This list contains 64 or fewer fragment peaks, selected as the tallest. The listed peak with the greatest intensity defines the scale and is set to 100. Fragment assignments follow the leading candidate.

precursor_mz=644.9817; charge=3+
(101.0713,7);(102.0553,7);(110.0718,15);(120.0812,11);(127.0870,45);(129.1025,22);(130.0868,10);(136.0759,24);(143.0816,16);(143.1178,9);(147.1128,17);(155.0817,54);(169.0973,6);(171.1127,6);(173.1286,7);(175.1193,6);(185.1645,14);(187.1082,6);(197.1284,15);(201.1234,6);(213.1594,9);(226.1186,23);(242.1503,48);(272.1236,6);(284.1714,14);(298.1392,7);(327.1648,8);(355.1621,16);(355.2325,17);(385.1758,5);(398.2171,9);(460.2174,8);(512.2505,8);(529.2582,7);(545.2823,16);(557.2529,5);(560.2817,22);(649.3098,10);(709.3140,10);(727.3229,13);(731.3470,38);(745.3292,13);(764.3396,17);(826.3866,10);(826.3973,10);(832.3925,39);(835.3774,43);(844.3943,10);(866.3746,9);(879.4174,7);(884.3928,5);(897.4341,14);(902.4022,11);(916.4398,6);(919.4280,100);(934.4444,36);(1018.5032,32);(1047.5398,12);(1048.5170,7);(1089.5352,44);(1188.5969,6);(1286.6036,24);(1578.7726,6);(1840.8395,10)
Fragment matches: y1 (147.1128), y2 (284.1714), y3 (398.2171), y4 (545.2823), y6 (731.3470), y7 (832.3925), y8 (919.4280), y8++ (460.2174), y9 (1018.5032), y10 (1089.5352), y11 (1188.5969), y15 (1578.7726), b2 (155.0817), b3 (226.1186), b4 (355.1621), b6 (557.2529), b8 (745.3292), b9 (844.3943), y1-H2O (129.1025), y1-NH3 (130.0868), y8-NH3 (902.4022), b8-H2O (727.3229), b9-H2O (826.3973), b10-H2O (897.4341), a2 (127.0870), a4 (327.1648), a6 (529.2582), int VA-CO (143.1178), int PA (169.0973), int VA (171.1127), int TV-CO (173.1286), int VS (187.1082), int TV (201.1234), int PAE (298.1392), immonium E (102.0553), immonium H (110.0718), immonium F (120.0812)
Top hit: GPAETTSTVAVSTGEFNHK, probability 99%
Error: +0.4 ppm; Intensity explained: 62%; Backbone bonds with an ion: 14 of 18; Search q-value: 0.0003; Protein match: Translation initiation factor beta propellor-like domain-containing protein (Tb05.6E7.90, Q57UC1); Stretches of unproven order: G1-P2, S7-T8, G14-E15

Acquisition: The biological material was derived from Trypanosoma brucei. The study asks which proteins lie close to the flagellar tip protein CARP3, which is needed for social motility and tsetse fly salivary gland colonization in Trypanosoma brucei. Sample details: material: cells; time: bloodstream form. For digestion, trypsin was used. Mass spectrometer: Q Exactive. The peak lists were processed by MaxQuant, which moves fragments of known charge to their 1+ m/z.